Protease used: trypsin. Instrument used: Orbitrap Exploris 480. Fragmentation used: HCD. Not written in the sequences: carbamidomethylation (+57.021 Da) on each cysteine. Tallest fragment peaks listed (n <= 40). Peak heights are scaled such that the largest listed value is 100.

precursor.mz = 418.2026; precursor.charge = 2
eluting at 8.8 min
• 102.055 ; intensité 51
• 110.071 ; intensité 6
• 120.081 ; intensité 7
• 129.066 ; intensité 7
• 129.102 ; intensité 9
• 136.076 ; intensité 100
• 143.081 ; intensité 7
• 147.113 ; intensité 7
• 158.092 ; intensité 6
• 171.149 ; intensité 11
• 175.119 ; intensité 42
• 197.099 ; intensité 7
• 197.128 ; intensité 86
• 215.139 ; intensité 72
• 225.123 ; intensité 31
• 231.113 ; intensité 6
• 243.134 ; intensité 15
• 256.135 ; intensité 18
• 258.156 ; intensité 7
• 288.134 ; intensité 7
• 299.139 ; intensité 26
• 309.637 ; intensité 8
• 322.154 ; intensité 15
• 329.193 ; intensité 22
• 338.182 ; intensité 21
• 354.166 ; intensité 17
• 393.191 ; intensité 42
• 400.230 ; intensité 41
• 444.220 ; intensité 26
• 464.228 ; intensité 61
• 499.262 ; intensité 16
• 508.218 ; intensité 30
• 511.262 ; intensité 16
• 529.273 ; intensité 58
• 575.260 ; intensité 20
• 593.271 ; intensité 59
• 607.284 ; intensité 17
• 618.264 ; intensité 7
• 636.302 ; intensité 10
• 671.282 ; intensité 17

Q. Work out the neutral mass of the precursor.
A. Subtract 1.00728 from the m/z and multiply the result by 2: 834.391 Da.

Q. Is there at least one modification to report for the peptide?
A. Yes, as follows: oxidation on M6.

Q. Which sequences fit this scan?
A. ELEAAM[Oxidation]R (prob. 0.99)

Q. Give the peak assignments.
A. 175.119 = y1 +R; 322.154 = y2 +M[Oxidation]; 393.191 = y3 +A; 464.228 = y4 +A; 593.271 = y5 +E; 243.134 = b2 +EL; 158.092 = y1-NH3; 258.156 = y2-CH4SO; 329.193 = y3-CH4SO; 400.230 = y4-CH4SO; 529.273 = y5-CH4SO; 575.260 = y5-H2O; 288.134 = y5-H2O++; 225.123 = b2-H2O; 354.166 = b3-H2O; 102.055 = a1; 215.139 = a2; 143.081 = int AA

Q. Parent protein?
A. Amino acid adenylation domain-containing protein (FRZ02_16080, A0ABY3GZI8, Streptomyces albidoflavus), residues 5719 to 5725; the same sequence is also encoded elsewhere (other genes: 3).

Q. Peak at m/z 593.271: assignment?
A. Ion: y5. m/z: 593.271. Corresponds to the last 5 residues (EAAMR), charge 1+.

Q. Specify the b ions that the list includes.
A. b2.